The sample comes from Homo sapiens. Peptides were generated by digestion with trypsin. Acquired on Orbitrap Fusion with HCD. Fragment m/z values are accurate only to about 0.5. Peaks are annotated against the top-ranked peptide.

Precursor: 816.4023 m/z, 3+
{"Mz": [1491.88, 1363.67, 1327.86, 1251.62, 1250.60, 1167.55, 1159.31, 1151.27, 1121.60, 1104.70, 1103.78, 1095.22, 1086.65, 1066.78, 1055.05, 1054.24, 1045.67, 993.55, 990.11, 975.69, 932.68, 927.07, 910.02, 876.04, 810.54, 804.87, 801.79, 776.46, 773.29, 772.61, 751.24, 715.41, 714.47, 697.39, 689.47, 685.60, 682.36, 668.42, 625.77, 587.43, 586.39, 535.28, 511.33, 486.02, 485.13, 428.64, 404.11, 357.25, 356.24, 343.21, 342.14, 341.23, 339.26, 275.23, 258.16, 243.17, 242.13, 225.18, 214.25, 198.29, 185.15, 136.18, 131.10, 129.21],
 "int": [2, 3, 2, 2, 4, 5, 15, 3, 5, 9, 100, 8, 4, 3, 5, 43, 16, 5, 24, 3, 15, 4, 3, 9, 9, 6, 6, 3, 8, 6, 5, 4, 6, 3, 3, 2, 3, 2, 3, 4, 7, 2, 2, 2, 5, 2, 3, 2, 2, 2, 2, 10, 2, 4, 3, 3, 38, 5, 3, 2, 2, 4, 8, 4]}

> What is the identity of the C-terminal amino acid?
K, that is, lysine.

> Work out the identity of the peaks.
a2 = 214.25, b2-NH3 = 225.18, b2 = 242.13, y2-NH3 = 258.16, y2 = 275.23, b3 = 341.23, y3 = 404.11, y4 = 535.28, y10(2+) = 625.77, y11(2+) = 682.36, b6 = 697.39, y6 = 751.24, y14(2+) = 876.04, y15(2+) = 932.68, y16(2+) = 990.11, y8 = 993.55, y17(2+) = 1054.24, y18(2+) = 1103.78, y9 = 1121.60, b19(2+) = 1151.27, y19(2+) = 1167.55, y10 = 1250.60, y10+i = 1251.62, y11 = 1363.67, y12 = 1491.88

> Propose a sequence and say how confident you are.
#1 IQVQDLMQQLEKQNSEMEQK (prob. 99%)

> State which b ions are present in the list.
b2, b3, b6 and b19.

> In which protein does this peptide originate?
Golgin subfamily A member 4 (GOLGA4, Q13439), residues 861 to 880.

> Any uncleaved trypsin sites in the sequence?
1 left uncut: after K12.